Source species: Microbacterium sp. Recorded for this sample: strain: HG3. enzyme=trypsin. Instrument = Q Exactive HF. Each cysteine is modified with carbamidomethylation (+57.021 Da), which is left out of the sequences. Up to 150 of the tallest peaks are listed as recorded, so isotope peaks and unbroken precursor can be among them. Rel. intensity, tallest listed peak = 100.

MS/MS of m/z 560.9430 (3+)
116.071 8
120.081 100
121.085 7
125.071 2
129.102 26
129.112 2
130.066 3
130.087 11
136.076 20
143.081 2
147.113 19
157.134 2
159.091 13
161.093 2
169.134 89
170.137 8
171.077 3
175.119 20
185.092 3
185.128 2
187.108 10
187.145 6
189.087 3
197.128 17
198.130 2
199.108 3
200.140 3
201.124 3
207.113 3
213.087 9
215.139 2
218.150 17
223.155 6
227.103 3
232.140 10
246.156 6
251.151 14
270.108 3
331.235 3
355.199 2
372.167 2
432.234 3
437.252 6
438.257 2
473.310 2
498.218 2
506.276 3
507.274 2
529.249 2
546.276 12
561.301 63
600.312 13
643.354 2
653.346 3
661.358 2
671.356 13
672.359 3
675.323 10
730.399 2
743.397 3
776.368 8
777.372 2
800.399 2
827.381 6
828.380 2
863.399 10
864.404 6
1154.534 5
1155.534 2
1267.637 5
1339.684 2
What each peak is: 175.119 y1 +R, 246.156 y2 +A, 432.234 y3 +W, 546.276 y4 +N, 675.323 y5 +E, 776.368 y6 +T, 863.399 y7 +S, 251.151 b2 +HL, 437.252 b4 +SV, 600.312 b5 +Y, 671.356 b6 +A, 529.249 y4-NH3, 653.346 b6-H2O, 800.399 b7-H2O, 223.155 a2, 643.354 a6, 161.093 int. ST-CO, 171.077 int. ST-H2O, 187.108 int. SV, 189.087 int. ST, 201.124 int. LS, 372.167 int. NWA, 120.081 imm(F), 129.112 imm(R), 136.076 imm(Y), 159.091 imm(W), 121.085 imm(F) isotope, 438.257 b4 isotope, 672.359 b6 isotope, 777.372 y6 isotope, 864.404 y7 isotope
Interpretation: HLSVYAFSTENWAR
Conf.: secure, 99%
Molecular formula: C77H109N21O22
Theoretical neutral mass: 1679.8056 Da
Precursor error: +0.9 ppm
Intensity explained: 46%
Cleavages seen: 11 of 13
Precursor neutral mass: 1679.807 Da
Order not shown by the fragments: H1-L2, S3-V4